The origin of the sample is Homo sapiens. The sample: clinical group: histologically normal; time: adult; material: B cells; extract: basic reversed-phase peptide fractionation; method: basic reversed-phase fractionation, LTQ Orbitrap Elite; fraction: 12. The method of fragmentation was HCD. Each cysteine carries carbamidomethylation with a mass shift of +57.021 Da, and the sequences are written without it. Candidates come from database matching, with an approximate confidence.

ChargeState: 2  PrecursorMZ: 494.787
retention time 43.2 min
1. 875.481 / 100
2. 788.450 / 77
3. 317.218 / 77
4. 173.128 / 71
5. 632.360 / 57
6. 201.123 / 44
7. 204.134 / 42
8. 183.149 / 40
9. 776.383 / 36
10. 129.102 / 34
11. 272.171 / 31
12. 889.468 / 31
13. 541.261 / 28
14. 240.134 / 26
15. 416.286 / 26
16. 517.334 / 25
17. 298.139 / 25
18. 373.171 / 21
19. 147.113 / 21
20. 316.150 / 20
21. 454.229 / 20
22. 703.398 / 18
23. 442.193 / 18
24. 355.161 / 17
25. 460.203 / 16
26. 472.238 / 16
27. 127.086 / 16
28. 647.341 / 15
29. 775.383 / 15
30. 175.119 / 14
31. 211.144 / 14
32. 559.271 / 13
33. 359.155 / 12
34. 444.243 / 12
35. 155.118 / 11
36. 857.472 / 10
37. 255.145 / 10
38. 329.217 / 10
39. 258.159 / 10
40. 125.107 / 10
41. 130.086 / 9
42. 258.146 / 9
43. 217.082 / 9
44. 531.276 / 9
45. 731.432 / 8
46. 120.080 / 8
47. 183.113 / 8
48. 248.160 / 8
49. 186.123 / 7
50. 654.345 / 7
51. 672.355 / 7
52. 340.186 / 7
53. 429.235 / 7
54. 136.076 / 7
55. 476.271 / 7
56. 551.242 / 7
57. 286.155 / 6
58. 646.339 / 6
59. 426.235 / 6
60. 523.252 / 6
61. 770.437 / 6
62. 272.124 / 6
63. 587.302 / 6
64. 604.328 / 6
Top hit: LSGVDTVLGK
ID confidence: very high
Other possibilities: none in contention
Share of listed intensity explained: 64%; Source protein: Perilipin-3 (PLIN3, O60664)
Ion assignments:
147.113 y1
204.134 y2
317.218 y3
416.286 y4
517.334 y5
632.360 y6
731.432 y7
788.450 y8
875.481 y9
201.123 b2
258.146 b3
472.238 b5
672.355 b7
129.102 y1-H2O
130.086 y1-NH3
186.123 y2-H2O
770.437 y8-H2O
857.472 y9-H2O
429.235 y9-H2O++
183.113 b2-H2O
240.134 b3-H2O
454.229 b5-H2O
654.345 b7-H2O
173.128 a2
444.243 a5
217.082 internal-DT
272.124 internal-GVD
298.139 internal-VDT-H2O
316.150 internal-VDT
359.155 internal-SGVD
373.171 internal-GVDT